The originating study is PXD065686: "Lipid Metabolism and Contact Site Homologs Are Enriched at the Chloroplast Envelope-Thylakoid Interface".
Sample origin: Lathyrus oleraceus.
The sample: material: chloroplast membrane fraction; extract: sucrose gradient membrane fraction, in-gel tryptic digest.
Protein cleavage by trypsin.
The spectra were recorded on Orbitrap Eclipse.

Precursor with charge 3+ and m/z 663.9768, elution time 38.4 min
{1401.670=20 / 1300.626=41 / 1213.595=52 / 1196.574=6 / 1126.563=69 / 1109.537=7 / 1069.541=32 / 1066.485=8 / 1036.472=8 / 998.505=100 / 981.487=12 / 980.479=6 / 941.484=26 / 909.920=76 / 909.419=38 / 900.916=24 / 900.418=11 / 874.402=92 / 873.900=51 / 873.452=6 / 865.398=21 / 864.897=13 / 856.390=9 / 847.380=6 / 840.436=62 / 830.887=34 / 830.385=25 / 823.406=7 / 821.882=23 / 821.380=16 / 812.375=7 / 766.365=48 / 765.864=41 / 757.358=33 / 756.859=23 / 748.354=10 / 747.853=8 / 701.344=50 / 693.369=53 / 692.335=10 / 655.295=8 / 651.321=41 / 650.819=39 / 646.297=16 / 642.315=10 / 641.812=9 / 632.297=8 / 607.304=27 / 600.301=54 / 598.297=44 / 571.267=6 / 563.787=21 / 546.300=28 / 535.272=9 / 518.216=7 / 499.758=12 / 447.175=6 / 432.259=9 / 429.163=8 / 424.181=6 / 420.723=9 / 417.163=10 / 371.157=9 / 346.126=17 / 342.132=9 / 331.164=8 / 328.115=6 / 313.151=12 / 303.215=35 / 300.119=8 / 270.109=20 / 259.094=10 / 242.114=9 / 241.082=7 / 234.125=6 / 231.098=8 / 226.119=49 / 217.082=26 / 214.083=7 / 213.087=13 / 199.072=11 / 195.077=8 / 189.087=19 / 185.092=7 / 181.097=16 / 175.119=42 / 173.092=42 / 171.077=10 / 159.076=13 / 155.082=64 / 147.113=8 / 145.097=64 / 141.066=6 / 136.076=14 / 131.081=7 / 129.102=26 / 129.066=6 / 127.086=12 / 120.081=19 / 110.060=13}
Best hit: ATASEETSSGAGTFFNEKR [99%]
Calculated monoisotopic mass: 1988.9076 Da
Mass error: +0.5 ppm
Bond coverage: 17 of 18
Protein: Cyanobacterial aminoacyl-tRNA synthetase CAAD domain-containing protein (KIW84_023003, A0A9D4YDW2)
Species: Pisum sativum
Measured neutral mass: 1988.909 Da
Assignments:
- 120.081: imm F
- 129.066: int. GA
- 131.081: int. AS-CO
- 141.066: int. AS-H2O
- 145.097: a2
- 155.082: b2-H2O
- 159.076: int. AS
- 171.077: int. TS-H2O
- 173.092: b2
- 175.119: y1
- 189.087: int. TS
- 199.072: int. SE-H2O
- 213.087: int. ET-H2O
- 217.082: int. SE
- 226.119: b3-H2O
- 231.098: int. ET
- 241.082: int. EE-H2O
- 259.094: int. EE
- 303.215: y2
- 313.151: b4-H2O
- 328.115: int. SEE-H2O
- 331.164: b4
- 346.126: int. SEE
- 417.163: int. ASEE
- 420.723: y6^2
- 432.259: y3
- 447.175: int. SEET
- 499.758: y8^2
- 535.272: y9^2
- 546.300: y4
- 563.787: y10^2
- 598.297: y11-H2O^2
- 607.304: y11^2
- 641.812: y12-H2O^2
- 642.315: y12-H2O^2 M+1
- 650.819: y12^2
- 651.321: y12^2 M+1
- 692.335: y13-H2O^2
- 693.369: y5
- 701.344: y13^2
- 756.859: y14-H2O^2
- 757.358: y14-NH3^2
- 765.864: y14^2
- 766.365: y14^2 M+1
- 821.380: y15-H2O^2
- 821.882: y15-NH3^2
- 823.406: y6-NH3
- 830.385: y15^2
- 830.887: y15^2 M+1
- 840.436: y6
- 864.897: y16-H2O^2
- 865.398: y16-NH3^2
- 873.900: y16^2
- 874.402: y16^2 M+1
- 900.418: y17-H2O^2
- 900.916: y17-NH3^2
- 909.419: y17^2
- 909.920: y17^2 M+1
- 941.484: y7
- 981.487: y8-NH3
- 998.505: y8
- 1069.541: y9
- 1109.537: y10-NH3
- 1126.563: y10
- 1196.574: y11-NH3
- 1213.595: y11
- 1300.626: y12
- 1401.670: y13